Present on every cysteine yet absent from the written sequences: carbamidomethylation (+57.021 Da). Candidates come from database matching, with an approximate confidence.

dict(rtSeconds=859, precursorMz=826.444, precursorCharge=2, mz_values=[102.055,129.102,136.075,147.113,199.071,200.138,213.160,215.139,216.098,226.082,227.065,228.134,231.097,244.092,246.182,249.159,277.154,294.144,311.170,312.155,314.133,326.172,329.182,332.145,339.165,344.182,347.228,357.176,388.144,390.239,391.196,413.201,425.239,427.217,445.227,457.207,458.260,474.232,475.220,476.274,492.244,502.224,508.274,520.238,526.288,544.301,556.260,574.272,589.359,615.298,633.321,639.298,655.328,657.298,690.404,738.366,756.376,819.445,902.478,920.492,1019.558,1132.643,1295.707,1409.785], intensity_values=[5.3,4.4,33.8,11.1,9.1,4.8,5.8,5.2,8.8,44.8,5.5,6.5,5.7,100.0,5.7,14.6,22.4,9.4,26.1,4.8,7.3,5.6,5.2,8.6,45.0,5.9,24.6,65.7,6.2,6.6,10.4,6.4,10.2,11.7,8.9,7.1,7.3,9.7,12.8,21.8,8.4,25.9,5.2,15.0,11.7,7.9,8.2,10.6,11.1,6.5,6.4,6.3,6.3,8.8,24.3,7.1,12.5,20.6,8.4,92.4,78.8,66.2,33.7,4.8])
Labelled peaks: 147.113 -> y(1) +K, 246.182 -> y(2) +V, 347.228 -> y(3) +T, 476.274 -> y(4) +E, 589.359 -> y(5) +L, 690.404 -> y(6) +T, 819.445 -> y(7) +E, 920.492 -> y(8) +T, 1019.558 -> y(9) +V, 1132.643 -> y(10) +L, 1295.707 -> y(11) +Y, 244.092 -> b(2) +EN, 357.176 -> b(3) +L, 520.238 -> b(4) +Y, 633.321 -> b(5) +L, 129.102 -> y(1)-H2O, 458.260 -> y(4)-H2O, 902.478 -> y(8)-H2O, 226.082 -> b(2)-H2O, 227.065 -> b(2)-NH3, 339.165 -> b(3)-H2O, 502.224 -> b(4)-H2O, 102.055 -> a(1), 216.098 -> a(2), 329.182 -> a(3), 492.244 -> a(4), 200.138 -> int(NL-CO), 213.160 -> int(LV), 215.139 -> int(TL), 228.134 -> int(NL), 231.097 -> int(TE), 249.159 -> int(LY-CO), 277.154 -> int(LY), 314.133 -> int(TET-H2O), 326.172 -> int(ETL-H2O), 332.145 -> int(TET), 344.182 -> int(ETL), 390.239 -> int(LYL), 391.196 -> int(NLY), 445.227 -> int(TETL), 136.075 -> immonium Y
Possible peptides: {"ENLYLVTETLETVK": "99%"}
Modifications: none
Formula: C74H122N16O26
Theoretical neutral mass: 1650.8716 Da
Bond coverage: 12 of 13
Neutral mass: 1650.873 Da
Order not fixed by the main ion series: E1-N2

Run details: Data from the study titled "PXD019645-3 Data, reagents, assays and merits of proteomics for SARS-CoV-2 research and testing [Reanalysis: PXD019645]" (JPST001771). Conditions of this sample: material: cells. Proteins were digested with trypsin. Which instrument? Orbitrap Fusion Lumos.